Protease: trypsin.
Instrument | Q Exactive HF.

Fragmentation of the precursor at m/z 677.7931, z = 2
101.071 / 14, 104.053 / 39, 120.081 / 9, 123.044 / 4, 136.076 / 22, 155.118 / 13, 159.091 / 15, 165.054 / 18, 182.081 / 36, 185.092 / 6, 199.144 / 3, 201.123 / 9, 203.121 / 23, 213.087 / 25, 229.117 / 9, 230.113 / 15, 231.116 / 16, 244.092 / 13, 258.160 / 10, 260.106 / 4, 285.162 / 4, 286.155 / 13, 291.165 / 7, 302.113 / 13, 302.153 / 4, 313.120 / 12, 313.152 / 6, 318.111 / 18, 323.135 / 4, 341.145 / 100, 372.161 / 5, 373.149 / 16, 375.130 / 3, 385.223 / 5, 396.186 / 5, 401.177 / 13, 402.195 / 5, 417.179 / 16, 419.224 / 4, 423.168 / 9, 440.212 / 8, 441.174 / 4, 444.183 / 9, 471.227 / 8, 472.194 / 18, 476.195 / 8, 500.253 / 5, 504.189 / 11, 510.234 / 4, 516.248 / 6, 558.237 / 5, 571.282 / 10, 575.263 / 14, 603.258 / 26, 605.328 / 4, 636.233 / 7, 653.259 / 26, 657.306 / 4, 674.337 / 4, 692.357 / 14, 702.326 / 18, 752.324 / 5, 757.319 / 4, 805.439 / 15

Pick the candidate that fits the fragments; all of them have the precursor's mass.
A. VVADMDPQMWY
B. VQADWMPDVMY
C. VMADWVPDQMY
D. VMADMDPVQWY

(C)

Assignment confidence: 99%
Identified fragments: 101.071 -> Q immonium; 104.053 -> M immonium; 136.076 -> Y immonium; 159.091 -> W immonium; 182.081 -> y1; 203.121 -> a2; 231.116 -> b2; 302.153 -> b3; 313.120 -> y2; 318.111 -> int(MAD); 341.145 -> int(PDQ); 373.149 -> int(ADW); 375.130 -> int(DQM); 401.177 -> int(DWV); 417.179 -> b4; 423.168 -> y3-18; 440.212 -> int(VPDQ); 504.189 -> int(MADW); 575.263 -> a5; 603.258 -> b5; 636.233 -> y5-17; 653.259 -> y5; 702.326 -> b6; 752.324 -> y6